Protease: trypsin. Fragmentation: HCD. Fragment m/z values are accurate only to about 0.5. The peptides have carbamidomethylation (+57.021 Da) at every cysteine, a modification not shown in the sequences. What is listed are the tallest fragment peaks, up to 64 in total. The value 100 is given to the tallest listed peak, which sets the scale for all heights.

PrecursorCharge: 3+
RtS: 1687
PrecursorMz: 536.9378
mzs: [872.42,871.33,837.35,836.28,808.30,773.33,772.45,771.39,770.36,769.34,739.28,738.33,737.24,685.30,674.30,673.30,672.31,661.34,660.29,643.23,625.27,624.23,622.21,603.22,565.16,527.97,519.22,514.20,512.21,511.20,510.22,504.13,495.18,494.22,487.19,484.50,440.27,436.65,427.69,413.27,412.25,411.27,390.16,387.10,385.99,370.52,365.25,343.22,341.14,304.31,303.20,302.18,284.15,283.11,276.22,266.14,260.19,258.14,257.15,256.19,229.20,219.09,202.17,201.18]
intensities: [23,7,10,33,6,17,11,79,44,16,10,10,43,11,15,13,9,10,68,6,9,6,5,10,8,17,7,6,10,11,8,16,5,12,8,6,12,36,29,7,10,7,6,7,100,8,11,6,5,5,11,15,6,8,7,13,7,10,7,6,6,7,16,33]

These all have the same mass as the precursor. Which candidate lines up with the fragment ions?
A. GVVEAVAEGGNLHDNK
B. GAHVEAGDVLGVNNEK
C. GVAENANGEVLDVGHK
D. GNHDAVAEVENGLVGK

B - GAHVEAGDVLGVNNEK. Matched ions (b and y): 5 for A, 19 for B, 3 for C and 3 for D.

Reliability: high
Fragment matches:
- y2, 276.22
- y3, 390.16
- y4, 504.13
- y5, 603.22
- y5(2+), 302.18
- y6, 660.29
- y7, 773.33
- y8, 872.42
- y8(2+), 436.65
- y13(2+), 672.31
- b3, 266.14
- b4, 365.25
- b6, 565.16
- b6(2+), 283.11
- b7, 622.21
- b8, 737.24
- b9, 836.28
- y4-NH3, 487.19
- y6-NH3, 643.23
- y8-H2O(2+), 427.69
- b5 or y9(2+), 494.22
- y6 M+1, 661.34
- b8 M+1, 738.33
- b9 M+1, 837.35